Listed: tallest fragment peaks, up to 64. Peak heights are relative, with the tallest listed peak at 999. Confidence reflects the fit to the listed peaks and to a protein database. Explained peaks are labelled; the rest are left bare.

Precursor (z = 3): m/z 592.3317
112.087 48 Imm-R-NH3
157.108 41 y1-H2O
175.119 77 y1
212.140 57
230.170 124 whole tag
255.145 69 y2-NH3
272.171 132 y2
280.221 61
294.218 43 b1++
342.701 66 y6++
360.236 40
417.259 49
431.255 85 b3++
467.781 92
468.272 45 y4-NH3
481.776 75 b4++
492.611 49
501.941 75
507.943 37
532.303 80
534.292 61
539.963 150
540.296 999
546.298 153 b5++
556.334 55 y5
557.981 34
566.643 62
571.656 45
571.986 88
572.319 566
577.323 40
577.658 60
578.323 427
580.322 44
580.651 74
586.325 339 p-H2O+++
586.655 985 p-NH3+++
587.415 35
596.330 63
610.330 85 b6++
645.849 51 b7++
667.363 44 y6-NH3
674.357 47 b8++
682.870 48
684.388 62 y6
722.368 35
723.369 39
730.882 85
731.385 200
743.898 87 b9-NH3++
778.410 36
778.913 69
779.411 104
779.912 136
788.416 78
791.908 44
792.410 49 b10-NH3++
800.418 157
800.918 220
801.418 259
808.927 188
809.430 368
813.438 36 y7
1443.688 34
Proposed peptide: [TMT6plex]-K[TMT6plex]C[Carbamidomethyl]NTEQAGRPR, 99%
PTMs: a TMT 6/10/11-plex tag on the N-terminus, a TMT 6/10/11-plex tag on K1 and carbamidomethylation on C2 | Theoretical neutral mass: 1773.9674 Da | Explained intensity: 34% | Bonds covered: 9 of 10 | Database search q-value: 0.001 | Protein match: DNA replication licensing factor MCM5 (MCM5, Q5ZKL0) | Protein positions: 196-206 | Taxon: Gallus gallus | Measured neutral mass: 1773.973 Da | Residues the ladder does not order: C2-N3

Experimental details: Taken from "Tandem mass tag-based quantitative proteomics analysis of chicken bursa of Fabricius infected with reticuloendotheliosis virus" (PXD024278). Sample species: Gallus gallus. Experimental condition: strain: specific-pathogen-free chicken; material: bursa of Fabricius; fraction: 8. Protease used: trypsin. Recorded with HCD fragmentation (instrument: Q Exactive Plus).